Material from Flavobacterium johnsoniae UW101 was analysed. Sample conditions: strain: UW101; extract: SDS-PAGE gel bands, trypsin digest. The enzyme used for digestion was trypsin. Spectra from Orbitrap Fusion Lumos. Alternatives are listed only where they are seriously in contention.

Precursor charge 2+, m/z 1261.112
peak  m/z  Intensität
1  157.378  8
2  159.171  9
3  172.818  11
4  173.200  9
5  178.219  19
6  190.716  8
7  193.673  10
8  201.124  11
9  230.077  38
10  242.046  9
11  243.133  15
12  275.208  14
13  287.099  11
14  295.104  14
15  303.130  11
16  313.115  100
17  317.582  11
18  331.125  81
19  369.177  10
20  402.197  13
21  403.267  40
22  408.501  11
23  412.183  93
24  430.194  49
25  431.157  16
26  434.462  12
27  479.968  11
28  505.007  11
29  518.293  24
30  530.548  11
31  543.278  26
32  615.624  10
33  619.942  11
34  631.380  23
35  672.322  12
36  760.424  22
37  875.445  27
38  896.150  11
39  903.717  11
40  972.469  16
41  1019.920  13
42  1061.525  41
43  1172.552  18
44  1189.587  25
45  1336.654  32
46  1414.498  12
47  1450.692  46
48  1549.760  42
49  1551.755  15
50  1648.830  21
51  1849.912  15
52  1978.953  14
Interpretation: DNTVIESNVVNFQWDELDGAKK 99%
Mods: none
Formula: C110H169N29O39
Explained intensity: 77%
Protein's organism: Flavobacterium johnsoniae
Precursor neutral mass: 2520.209 Da
Order not fixed by the main ion series: D1-N2, S7-N8, G19-A20
What each peak is: 201.12 = TV internal; 230.08 = b2; 243.13 = IE internal; 275.21 = y2; 303.13 = a3; 313.12 = b3-H2O; 331.13 = b3; 402.20 = a4; 403.27 = y4; 412.18 = b4-H2O; 430.19 = b4; 431.16 = WDE internal; 518.29 = y5; 543.28 = b5; 631.38 = y6; 672.32 = b6; 760.42 = y7; 875.45 = y8; 972.47 = b9; 1061.53 = y9; 1172.55 = y10-NH3; 1189.59 = y10; 1336.65 = y11; 1450.69 = y12; 1549.76 = y13; 1648.83 = y14; 1849.91 = y16; 1978.95 = y17